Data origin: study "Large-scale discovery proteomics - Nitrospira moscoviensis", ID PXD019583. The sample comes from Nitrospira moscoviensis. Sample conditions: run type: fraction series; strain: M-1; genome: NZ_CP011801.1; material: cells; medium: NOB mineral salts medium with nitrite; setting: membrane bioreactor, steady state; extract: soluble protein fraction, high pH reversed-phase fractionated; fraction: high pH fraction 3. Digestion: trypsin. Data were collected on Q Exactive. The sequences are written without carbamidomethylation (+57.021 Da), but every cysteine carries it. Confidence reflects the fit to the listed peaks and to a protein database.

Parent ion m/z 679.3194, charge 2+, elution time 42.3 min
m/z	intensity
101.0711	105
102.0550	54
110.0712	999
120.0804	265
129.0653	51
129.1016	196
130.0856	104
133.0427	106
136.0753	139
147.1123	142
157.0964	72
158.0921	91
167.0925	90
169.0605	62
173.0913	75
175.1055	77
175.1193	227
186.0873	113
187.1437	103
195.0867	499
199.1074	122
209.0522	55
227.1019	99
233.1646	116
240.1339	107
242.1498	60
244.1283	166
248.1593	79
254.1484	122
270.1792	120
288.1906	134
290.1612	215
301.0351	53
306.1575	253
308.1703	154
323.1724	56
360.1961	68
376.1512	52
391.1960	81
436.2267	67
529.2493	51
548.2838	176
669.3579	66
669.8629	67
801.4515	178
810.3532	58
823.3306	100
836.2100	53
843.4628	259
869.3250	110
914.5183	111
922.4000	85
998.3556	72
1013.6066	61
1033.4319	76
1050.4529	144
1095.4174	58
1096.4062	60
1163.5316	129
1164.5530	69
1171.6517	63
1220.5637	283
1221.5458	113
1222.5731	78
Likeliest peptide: HGLQVCDIEMR
Conf.: 0.99
PTMs: only the fixed ones
Calculated monoisotopic mass: 1356.6278 Da
Precursor mass error: -2.6 ppm
Intensity explained: 48%
Bonds covered: 8 of 10
Precursor neutral mass: 1356.624 Da
Order taken from the database: C6-D7, I8-E9
Fragment ions: 110.0712 (imm(H)) | 195.0867 (b2) | 1220.5637 (y10) | 306.1575 (y2) | 175.1193 (y1) | 290.1612 (b3-H2O) | 548.2838 (y4) | 308.1703 (b3) | 1050.4529 (y8) | 1163.5316 (y9) | 133.0427 (imm(C(cam))) | 101.0711 (imm(Q)) | 823.3306 (y6) | 158.0921 (y1-NH3) | 167.0925 (a2) | 922.4000 (y7) | 1033.4319 (y8-NH3) | 436.2267 (b4) | 242.1498 (int(LQ)) | 810.3532 (b7) | 102.0550 (imm(E))